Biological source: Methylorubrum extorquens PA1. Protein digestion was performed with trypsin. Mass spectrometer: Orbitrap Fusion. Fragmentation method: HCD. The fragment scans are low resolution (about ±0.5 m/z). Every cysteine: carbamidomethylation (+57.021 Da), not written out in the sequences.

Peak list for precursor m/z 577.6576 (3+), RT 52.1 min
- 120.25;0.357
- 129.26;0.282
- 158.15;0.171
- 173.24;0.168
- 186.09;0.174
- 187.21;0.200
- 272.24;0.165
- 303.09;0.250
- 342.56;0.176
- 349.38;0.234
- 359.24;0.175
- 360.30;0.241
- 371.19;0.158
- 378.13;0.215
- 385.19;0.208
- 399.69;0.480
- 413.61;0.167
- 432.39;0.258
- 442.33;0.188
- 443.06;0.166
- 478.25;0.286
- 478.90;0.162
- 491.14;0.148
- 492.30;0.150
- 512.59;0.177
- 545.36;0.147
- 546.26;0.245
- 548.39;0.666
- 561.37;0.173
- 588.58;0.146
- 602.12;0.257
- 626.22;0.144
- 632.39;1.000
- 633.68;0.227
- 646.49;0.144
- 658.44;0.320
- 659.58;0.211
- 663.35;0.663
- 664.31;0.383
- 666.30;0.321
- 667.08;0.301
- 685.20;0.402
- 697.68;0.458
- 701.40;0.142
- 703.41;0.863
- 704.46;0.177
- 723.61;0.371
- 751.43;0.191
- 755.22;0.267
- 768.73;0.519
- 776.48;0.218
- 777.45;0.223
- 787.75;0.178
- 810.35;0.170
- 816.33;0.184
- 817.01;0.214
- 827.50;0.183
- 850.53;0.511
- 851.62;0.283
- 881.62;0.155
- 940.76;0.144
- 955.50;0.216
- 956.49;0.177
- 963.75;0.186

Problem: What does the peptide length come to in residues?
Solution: 16 residues long.

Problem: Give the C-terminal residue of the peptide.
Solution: Arginine, i.e. R.

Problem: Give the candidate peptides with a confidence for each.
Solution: ALKAQNAALFASIEQR - 99%

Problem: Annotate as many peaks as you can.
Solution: imm F at 120.25, y1-17 at 158.15, y2 at 303.09, b7^2 at 349.38, b8^2 at 385.19, y3 at 432.39, b5 at 512.59, y4 at 545.36, y5 at 632.39, b7 at 697.68, y6 at 703.41, y6 iso1 at 704.46, b8 at 768.73, y7 at 850.53, y7 iso1 at 851.62, b9 at 881.62, y8 at 963.75

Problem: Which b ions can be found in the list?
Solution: b5, b7, b8 and b9.

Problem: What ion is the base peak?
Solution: mz=632.39; ion=y5; description=the last 5 residues (SIEQR), charge 1+

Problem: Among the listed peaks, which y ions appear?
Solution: y2, y3, y4, y5, y6, y7 and y8.